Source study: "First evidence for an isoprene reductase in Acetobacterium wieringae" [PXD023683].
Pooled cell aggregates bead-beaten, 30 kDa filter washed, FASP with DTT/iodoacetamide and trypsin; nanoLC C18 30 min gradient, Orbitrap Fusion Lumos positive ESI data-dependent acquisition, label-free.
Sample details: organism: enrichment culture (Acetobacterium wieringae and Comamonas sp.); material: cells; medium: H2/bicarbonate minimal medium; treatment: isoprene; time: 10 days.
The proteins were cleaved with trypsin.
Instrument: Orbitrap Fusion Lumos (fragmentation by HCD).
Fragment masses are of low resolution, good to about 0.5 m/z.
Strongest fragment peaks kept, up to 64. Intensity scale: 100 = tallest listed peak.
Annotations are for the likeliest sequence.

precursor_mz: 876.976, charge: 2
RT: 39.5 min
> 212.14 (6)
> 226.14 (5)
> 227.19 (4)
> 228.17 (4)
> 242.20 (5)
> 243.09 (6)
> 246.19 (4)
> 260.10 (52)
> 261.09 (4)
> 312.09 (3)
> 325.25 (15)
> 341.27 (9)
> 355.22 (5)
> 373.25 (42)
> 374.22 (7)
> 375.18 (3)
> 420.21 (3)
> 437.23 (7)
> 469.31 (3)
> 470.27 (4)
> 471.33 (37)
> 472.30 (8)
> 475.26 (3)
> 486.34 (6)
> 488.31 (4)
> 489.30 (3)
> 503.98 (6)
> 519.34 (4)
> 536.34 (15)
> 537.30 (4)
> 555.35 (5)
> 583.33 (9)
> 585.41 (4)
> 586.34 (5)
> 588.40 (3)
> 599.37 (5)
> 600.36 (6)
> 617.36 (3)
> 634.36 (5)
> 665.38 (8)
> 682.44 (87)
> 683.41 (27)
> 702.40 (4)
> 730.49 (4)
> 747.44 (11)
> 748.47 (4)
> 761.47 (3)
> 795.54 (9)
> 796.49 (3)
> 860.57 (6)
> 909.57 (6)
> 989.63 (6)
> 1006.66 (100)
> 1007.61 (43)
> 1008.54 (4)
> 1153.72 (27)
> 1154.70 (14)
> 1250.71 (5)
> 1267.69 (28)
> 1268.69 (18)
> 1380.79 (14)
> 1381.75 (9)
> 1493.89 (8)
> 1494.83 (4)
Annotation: 228.17 is y2-H2O | 242.20 is b2-H2O | 243.09 is b2-NH3 | 246.19 is y2 | 260.10 is b2 | 355.22 is b3-H2O | 373.25 is b3 | 469.31 is b4-NH3 | 471.33 is y4 | 472.30 is y4 13C | 486.34 is b4 | 503.98 is y9 2+ | 583.33 is b5-NH3 | 585.41 is y5 | 600.36 is b5 | 634.36 is y11 2+ | 665.38 is y6-NH3 | 682.44 is y6 | 683.41 is y6 13C | 730.49 is b6-NH3 | 747.44 is b6 | 748.47 is b6 13C | 795.54 is y7 | 796.49 is y7 13C | 909.57 is y8 | 989.63 is y9-NH3 | 1006.66 is y9 | 1007.61 is y9 13C | 1153.72 is y10 | 1154.70 is y10 13C | 1250.71 is y11-NH3 | 1267.69 is y11 | 1268.69 is y11 13C | 1380.79 is y12 | 1381.75 is y12 13C | 1493.89 is y13 | 1494.83 is y13 13C
Likeliest peptide: MQLLNFPNIPNPQVK
Assignment confidence: 99%
Modified residues: none
Calculated mass: 1751.9393 Da
Share of listed intensity explained: 82%
Observed mass: 1751.937 Da
Order taken from the database: M1-Q2, P12-Q13, V14-K15